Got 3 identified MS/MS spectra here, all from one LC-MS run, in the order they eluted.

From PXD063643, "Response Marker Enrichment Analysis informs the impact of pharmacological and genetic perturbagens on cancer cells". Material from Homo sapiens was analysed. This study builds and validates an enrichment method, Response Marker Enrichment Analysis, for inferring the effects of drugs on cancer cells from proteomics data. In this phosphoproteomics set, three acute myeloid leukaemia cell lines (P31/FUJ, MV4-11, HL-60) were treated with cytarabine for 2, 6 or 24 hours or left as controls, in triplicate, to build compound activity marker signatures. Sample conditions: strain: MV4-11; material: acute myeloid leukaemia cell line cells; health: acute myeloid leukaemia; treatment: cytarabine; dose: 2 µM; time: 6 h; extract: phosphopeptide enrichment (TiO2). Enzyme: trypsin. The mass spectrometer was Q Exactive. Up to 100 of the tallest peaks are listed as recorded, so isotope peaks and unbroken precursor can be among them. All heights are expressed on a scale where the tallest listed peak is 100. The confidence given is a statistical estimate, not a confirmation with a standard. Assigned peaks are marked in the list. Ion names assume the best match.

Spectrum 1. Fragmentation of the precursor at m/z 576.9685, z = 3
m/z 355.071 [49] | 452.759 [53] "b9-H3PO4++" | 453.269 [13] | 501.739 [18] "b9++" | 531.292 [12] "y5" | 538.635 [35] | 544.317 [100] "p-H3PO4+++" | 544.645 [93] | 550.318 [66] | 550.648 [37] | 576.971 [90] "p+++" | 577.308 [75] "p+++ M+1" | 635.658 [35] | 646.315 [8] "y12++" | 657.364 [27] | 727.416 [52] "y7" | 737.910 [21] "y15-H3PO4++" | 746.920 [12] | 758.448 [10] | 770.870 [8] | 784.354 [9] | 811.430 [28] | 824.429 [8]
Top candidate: RPLAPSGRS[Phospho]PVEGLGR
P(correct): 0.85

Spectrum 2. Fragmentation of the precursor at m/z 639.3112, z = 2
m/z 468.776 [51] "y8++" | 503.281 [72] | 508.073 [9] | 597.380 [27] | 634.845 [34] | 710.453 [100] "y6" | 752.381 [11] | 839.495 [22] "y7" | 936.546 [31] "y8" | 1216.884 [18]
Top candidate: SSS[Phospho]PELVTHLK
P(correct): 0.85
Could also be: SS[Phospho]SPELVTHLK - 0.05; S[Phospho]SSPELVTHLK - 0.05
Positional isomers that this scan does not fully resolve.

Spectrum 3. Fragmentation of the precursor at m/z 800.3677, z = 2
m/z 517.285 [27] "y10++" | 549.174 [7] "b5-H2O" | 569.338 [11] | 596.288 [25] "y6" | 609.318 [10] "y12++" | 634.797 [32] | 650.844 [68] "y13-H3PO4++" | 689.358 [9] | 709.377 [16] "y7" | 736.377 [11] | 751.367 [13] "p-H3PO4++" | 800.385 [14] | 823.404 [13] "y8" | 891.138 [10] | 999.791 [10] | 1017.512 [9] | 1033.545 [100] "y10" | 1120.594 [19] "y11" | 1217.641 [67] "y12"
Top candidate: SNT[Phospho]PSPLNLSSTSSK
P(correct): 0.90
Could also be: S[Phospho]NTPSPLNLSSTSSK - 0.10
Positional isomers that this scan does not fully resolve.